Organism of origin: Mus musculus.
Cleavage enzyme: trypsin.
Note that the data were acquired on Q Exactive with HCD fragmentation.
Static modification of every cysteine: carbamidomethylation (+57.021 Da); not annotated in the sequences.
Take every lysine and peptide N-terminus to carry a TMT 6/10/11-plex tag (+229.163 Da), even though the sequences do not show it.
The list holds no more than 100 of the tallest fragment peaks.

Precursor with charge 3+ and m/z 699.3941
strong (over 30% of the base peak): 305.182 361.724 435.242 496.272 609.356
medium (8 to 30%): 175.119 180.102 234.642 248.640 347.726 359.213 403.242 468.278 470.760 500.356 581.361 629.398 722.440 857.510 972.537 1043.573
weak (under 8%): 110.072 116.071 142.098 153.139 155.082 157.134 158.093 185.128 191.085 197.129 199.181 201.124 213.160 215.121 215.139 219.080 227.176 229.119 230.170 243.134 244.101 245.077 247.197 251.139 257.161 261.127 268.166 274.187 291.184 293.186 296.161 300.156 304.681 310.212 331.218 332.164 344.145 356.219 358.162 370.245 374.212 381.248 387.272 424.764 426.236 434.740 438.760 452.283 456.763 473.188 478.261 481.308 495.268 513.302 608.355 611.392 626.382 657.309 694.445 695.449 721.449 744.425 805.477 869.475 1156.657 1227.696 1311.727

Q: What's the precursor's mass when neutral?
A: With 1.00728 as the proton mass, (m/z − 1.00728) × 3 = 2095.160 Da.

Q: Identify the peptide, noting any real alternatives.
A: EHLLM[+15.9949]ALADLDELLVR (confidence 99%)

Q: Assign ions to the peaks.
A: 110.072 = imm. H, 157.134 = int AL-CO, 158.093 = y1-NH3, 175.119 = y1, 185.128 = int AL, 191.085 = int M[+15.9949]A-CO, 199.181 = int LL-CO, 201.124 = int DL-CO, 213.160 = int LV, 215.139 = int EL-CO, 219.080 = int M[+15.9949]A, 227.176 = int LL, 229.119 = int DL, 230.170 = intact tag, 243.134 = int EL, 245.077 = int DE, 248.640 = b2(2+), 257.161 = y2-NH3, 261.127 = int LM[+15.9949], 274.187 = y2, 300.156 = int LAD, 305.182 = b3(2+), 331.218 = a1, 332.164 = int LM[+15.9949]A, 344.145 = int DLD, 356.219 = int ELL, 358.162 = int LDE, 359.213 = b1, 361.724 = b4(2+), 370.245 = y3-NH3, 374.212 = int LLM[+15.9949], 387.272 = y3, 426.236 = b5-H2O(2+), 435.242 = b5(2+), 468.278 = a2, 470.760 = b6(2+), 473.188 = int DLDE, 478.261 = b2-H2O, 496.272 = b2, 500.356 = y4, 581.361 = a3, 609.356 = b3, 611.392 = y5-H2O, 629.398 = y5, 694.445 = a4, 722.440 = b4, 744.425 = y6, 805.477 = b5-CH4SO, 857.510 = y7, 869.475 = b5, 972.537 = y8, 1043.573 = y9, 1156.657 = y10, 1227.696 = y11

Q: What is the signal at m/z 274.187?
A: mz=274.187; ion=y2; description=the last 2 residues (VR), charge 1+

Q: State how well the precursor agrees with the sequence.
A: The expected m/z is 699.3923, making the error +2.6 ppm.

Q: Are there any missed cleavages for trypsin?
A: Count: 0.